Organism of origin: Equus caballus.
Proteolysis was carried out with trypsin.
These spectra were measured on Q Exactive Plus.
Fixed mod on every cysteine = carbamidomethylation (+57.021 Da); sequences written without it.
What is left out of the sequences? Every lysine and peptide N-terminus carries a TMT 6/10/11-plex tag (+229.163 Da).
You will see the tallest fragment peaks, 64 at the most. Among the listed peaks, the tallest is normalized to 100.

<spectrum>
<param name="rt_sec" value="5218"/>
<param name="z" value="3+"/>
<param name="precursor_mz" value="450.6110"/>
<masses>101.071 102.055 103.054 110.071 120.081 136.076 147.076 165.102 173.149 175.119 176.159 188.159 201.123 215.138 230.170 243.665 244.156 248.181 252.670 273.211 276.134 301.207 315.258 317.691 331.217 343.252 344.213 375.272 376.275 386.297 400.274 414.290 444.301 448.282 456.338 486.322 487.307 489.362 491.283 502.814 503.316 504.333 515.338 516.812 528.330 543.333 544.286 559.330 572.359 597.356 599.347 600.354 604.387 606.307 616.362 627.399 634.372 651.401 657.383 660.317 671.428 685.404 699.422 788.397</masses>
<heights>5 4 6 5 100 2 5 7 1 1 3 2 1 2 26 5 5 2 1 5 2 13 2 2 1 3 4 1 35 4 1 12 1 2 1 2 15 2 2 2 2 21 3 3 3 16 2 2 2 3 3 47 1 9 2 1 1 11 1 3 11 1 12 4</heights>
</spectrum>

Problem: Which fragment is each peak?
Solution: 376.275 = y1 +K, 504.333 = y2 +Q, 252.670 = y2^2+, 651.401 = y3 +F, 301.207 = b1 +A, 414.290 = b2 +L, 543.333 = b3 +E, 600.354 = b4 +G, 699.422 = b5 +V, 486.322 = y2-H2O, 487.307 = y2-NH3, 244.156 = y2-NH3^2+, 634.372 = y3-NH3, 317.691 = y3-NH3^2+, 273.211 = a1, 386.297 = a2, 515.338 = a3, 572.359 = a4, 671.428 = a5, 276.134 = internal FQ, 101.071 = Q immonium, 102.055 = E immonium, 120.081 = F immonium, 230.170 = cleaved tag

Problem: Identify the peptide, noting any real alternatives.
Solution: ALEGVFQK (prob. 99%)